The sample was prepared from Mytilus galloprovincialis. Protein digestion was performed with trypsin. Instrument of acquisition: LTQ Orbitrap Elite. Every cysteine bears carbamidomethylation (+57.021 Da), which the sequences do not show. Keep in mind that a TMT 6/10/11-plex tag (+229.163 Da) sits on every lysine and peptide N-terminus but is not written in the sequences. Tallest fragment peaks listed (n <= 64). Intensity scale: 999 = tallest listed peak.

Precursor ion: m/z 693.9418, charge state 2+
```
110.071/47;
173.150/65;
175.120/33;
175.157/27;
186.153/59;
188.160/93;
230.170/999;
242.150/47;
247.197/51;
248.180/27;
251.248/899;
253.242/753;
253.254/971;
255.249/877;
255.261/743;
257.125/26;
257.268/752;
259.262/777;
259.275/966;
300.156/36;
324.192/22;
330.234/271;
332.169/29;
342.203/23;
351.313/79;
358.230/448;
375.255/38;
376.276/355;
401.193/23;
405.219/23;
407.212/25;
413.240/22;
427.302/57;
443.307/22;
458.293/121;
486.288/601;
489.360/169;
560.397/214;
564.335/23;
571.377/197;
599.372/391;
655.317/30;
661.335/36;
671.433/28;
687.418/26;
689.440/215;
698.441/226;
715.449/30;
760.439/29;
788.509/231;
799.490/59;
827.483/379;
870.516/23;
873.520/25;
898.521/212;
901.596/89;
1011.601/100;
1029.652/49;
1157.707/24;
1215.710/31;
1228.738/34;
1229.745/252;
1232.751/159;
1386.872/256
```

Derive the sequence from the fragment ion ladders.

Precursor m/z = 693.9418, charge = 2+, neutral mass = 1385.869 Da.

y ions in order from the C-terminus, measured from water plus a proton (19.018):
y1 376.276: +357.258 = K(+229.16)
y2 489.360: +113.084 = L/I
y3 560.397: +71.037 = A
y4 689.440: +129.043 = E
y5 788.509: +99.069 = V
y6 901.596: +113.087 = L/I
y7 1029.652: +128.056 = Q
From the last y ion up to MH+: 357.22 = Q with the terminal +229.16

b series, N-terminal end first, starting from the mass of a proton (1.007):
b1 358.230: +357.223 = Q with the terminal +229.16
b2 486.288: +128.058 = Q
b3 599.372: +113.084 = L/I
b4 698.441: +99.069 = V
b5 827.483: +129.042 = E
b6 898.521: +71.038 = A
b7 1011.601: +113.080 = L/I
What remains between the final b ion and the whole peptide (MH+, less water)? 357.26 = K(+229.16)

Matched peptide: QQIVEAIK. Calculated mass: 1385.865 Da. Caveat: nothing in these steps tells L from I.

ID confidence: 99%
Ion assignments:
376.276: y1 +K
489.360: y2 +I
560.397: y3 +A
689.440: y4 +E
788.509: y5 +V
901.596: y6 +I
1029.652: y7 +Q
358.230: b1 +Q
486.288: b2 +Q
599.372: b3 +I
698.441: b4 +V
827.483: b5 +E
898.521: b6 +A
1011.601: b7 +I
671.433: y4-H2O
330.234: a1
458.293: a2
571.377: a3
799.490: a5
1386.872: parent
300.156: VEA internal
324.192: IVE-H2O internal
342.203: IVE internal
413.240: IVEA internal
230.170: whole tag